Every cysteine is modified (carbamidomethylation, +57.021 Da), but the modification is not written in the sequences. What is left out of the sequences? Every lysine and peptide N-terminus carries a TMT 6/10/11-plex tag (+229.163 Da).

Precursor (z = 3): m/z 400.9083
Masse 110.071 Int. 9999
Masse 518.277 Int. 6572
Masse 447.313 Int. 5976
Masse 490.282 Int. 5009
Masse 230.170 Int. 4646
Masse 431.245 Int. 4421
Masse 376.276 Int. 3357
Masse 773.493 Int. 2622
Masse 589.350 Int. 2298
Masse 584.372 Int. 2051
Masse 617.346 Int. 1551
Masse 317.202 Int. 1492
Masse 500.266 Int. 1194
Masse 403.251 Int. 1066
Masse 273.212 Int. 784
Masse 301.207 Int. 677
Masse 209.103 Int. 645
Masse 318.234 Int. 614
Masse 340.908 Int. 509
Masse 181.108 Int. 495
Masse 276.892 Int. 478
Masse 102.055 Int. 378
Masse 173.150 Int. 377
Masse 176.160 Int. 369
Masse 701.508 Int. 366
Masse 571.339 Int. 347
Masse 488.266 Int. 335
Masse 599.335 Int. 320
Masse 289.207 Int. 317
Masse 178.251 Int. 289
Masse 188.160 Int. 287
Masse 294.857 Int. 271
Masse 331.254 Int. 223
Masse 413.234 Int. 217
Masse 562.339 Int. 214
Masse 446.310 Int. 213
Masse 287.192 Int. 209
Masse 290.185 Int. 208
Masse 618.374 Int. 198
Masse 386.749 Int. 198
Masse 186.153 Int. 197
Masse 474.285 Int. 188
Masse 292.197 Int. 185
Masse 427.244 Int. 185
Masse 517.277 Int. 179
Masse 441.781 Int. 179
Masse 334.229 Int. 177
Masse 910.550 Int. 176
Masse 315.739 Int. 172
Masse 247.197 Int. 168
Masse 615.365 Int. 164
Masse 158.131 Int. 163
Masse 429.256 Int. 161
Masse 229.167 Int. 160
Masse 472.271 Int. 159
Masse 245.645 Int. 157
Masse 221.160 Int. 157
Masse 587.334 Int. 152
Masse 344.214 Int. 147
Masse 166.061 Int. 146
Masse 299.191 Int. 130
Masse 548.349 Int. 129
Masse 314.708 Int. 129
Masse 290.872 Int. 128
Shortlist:
* SNSVHAK	very high, 99%
Elemental formula: C46[13C]8H91N13[15N]2O15; Monoisotopic mass: 1199.7028 Da; Error: +0.2 ppm; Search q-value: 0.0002; Protein match: Sentrin-specific protease 8 (SENP8, Q96LD8); Residues: 124-130
Matched peaks:
y1	376.276
y2	447.313
y3	584.372
b1	317.202
b2	431.245
b3	518.277
b4	617.346
b2-H2O	413.234
b3-H2O	500.266
b4-H2O	599.335
a1	289.207
a2	403.251
a3	490.282
a4	589.350
HA-CO internal	181.108
HA internal	209.103
imm. H	110.071
tag ion	230.170

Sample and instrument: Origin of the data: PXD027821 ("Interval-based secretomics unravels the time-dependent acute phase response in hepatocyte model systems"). Material from Homo sapiens was analysed. Recorded for this sample: material: secretome (cell culture supernatant). Protease for the digest: trypsin. Data acquired on Q Exactive.